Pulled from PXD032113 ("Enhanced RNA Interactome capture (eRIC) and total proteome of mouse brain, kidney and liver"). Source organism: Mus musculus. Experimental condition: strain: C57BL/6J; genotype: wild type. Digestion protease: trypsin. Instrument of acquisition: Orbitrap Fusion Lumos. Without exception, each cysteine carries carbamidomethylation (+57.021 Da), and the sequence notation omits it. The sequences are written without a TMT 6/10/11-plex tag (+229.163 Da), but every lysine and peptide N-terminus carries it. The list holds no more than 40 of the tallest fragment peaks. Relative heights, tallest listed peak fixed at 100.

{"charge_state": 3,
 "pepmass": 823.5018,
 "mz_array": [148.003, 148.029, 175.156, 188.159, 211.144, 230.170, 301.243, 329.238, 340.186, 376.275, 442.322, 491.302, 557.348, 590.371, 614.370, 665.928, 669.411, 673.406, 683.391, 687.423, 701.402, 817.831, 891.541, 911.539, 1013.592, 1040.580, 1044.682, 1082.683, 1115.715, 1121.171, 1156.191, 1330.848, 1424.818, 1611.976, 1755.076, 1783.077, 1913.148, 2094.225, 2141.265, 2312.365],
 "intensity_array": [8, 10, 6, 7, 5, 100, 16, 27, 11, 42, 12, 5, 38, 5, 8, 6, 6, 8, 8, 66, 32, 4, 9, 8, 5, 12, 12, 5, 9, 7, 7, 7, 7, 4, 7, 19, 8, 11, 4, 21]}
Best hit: VLDGSPIEVTLAKPVDK - 0.99
Modifications: only the fixed ones; Formula: C104[13C]12H197N22[15N]3O32; Theoretical neutral mass: 2467.4870 Da; Precursor error: -1.4 ppm; Share of listed intensity explained: 76%; Backbone bonds with an ion: 13 of 16; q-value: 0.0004; Protein's organism: Mus musculus; Observed mass: 2467.484 Da
Ion assignments: 230.17 cleaved tag, 687.42 y4, 376.28 y1, 557.35 b3, 701.40 b5, 329.24 b1, 301.24 a1, 1040.58 b8, 1044.68 y5, 442.32 b2, 340.19 internal PIE, 1115.72 y6, 891.54 b13^2, 614.37 b4, 911.54 b7, 683.39 b5-H2O, 673.41 a5, 1424.82 b12, 669.41 y4-H2O, 211.14 internal PI, 491.30 y2, 590.37 y3, 817.83 prec-NH3^3